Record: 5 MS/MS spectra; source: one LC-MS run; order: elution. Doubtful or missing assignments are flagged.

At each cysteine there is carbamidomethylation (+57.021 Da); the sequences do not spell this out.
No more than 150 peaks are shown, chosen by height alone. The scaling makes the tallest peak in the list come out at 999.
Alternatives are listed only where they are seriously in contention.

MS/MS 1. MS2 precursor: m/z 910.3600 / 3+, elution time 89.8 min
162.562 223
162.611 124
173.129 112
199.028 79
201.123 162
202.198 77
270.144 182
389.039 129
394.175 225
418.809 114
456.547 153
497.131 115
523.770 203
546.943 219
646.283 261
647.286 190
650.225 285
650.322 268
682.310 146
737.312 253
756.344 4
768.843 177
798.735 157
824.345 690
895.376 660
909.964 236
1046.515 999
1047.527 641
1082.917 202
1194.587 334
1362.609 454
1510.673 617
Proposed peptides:
- SLS(ph)ITQDQEYESDEEASDDLSCK (confidence 40%)
- SLSITQDQEYES(ph)DEEASDDLSCK (confidence 25%)
- SLSIT(ph)QDQEYESDEEASDDLSCK (confidence 10%)
- SLSITQDQEY(ph)ESDEEASDDLSCK (confidence 10%)
The fragments leave the site open.
Fragment ions, assuming the first: 173.13 = a2; 201.12 = b2; 270.14 = b3-H3PO4; 394.18 = y3; 737.31 = y6; 824.35 = y7; 895.38 = y8

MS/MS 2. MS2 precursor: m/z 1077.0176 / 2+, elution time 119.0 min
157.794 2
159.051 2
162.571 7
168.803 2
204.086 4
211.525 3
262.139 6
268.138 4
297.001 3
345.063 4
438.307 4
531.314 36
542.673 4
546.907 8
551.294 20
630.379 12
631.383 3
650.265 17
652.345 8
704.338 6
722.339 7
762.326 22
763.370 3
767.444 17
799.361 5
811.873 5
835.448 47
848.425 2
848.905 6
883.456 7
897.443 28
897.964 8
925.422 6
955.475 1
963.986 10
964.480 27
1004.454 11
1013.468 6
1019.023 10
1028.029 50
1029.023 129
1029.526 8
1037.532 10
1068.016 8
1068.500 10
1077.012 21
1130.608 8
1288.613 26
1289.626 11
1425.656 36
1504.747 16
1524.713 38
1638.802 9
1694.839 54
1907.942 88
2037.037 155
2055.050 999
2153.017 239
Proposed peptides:
- (pyro)-QRTLS(ph)TSGESLYHVLGVDK (confidence 55%)
- (pyro)-QRT(ph)LSTSGESLYHVLGVDK (confidence 25%)
The fragments leave the site open.
Fragment ions, assuming the first: 262.14 = y2; 268.14 = b2; 531.31 = y5; 551.29 = b5-H3PO4; 630.38 = y6; 631.38 = y6 iso1; 652.35 = b6-H3PO4; 762.33 = b13²⁺; 767.44 = y7; 811.87 = b14²⁺; 897.44 = b17-H3PO4²⁺; 925.42 = b9-H3PO4; 1028.03 = parent-H3PO4²⁺; 1068.02 = parent-H2O²⁺; 1068.50 = parent-NH3²⁺; 1077.01 = parent²⁺; 1130.61 = y10; 1288.61 = b12-H3PO4; 1289.63 = b12-H3PO4 iso1; 1425.66 = b13-H3PO4; 1504.75 = y14; 1524.71 = b14-H3PO4; 1694.84 = b16-H3PO4; 2153.02 = parent

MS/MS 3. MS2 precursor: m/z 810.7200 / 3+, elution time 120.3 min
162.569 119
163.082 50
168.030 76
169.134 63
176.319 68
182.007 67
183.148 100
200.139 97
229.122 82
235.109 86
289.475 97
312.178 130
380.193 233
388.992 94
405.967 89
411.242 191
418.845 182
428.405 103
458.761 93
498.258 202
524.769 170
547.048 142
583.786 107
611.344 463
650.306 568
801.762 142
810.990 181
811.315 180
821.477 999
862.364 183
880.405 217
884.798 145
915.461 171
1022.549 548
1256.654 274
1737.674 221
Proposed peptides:
- ELHLGM(ox)GGS(ph)PVSFSNPILWHR (confidence 90%)
Calculated monoisotopic mass: 2429.1352 Da
Bonds covered: 7 of 20
Fragment ions: 235.11 = int SF; 312.18 = y2; 380.19 = b3; 411.24 = y6²⁺; 498.26 = y3; 611.34 = y4; 821.48 = y6; 880.41 = b9-H3PO4; 1022.55 = y8; 1256.65 = y10

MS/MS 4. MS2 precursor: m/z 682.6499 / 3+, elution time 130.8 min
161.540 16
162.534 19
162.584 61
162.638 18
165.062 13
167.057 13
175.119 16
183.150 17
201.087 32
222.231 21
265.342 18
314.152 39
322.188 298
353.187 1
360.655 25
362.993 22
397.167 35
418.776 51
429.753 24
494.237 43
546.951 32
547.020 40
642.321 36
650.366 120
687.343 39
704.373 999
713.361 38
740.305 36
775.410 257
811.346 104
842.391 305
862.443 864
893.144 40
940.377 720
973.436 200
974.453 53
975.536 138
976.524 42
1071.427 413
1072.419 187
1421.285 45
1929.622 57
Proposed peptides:
- SRS(ph)DLTAEMISAPLGDFR (confidence 50%)
- S(ph)RSDLTAEMISAPLGDFR (confidence 30%)
- SRSDLT(ph)AEMISAPLGDFR (confidence 20%)
The fragments leave the site open.
Fragment ions, assuming the first: 175.12 = y1; 201.09 = int AE; 322.19 = y2; 397.17 = b7-H2O²⁺; 494.24 = y4; 642.32 = b6-H3PO4; 687.34 = y6-NH3; 704.37 = y6; 713.36 = b7-H3PO4; 740.31 = b6; 775.41 = y7; 811.35 = b7; 842.39 = b8-H3PO4; 862.44 = y8; 940.38 = b8; 973.44 = b9-H3PO4; 975.54 = y9; 1071.43 = b9

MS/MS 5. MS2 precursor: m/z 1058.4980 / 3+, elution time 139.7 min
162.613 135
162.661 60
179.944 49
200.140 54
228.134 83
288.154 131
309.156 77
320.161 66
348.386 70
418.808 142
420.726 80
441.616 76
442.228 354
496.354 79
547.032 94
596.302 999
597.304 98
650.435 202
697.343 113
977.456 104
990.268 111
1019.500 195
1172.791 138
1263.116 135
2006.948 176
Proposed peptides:
- NLSSPEQLTQFQTQVQTGS(ph)PPAGTPGPGPTA (confidence 35%)
- NLSS(ph)PEQLTQFQTQVQTGSPPAGTPGPGPTA (confidence 10%)
The fragments leave the site open.
Fragment ions, assuming the first: 200.14 = a2; 228.13 = b2; 288.15 = y3; 309.16 = int PGPG; 442.23 = y5; 596.30 = y7; 597.30 = y7 iso1; 697.34 = y8

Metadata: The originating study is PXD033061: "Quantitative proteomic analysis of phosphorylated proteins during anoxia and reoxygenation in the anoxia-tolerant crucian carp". Taxon: Carassius carassius. The digest was prepared with trypsin. Acquisition was done on Q Exactive.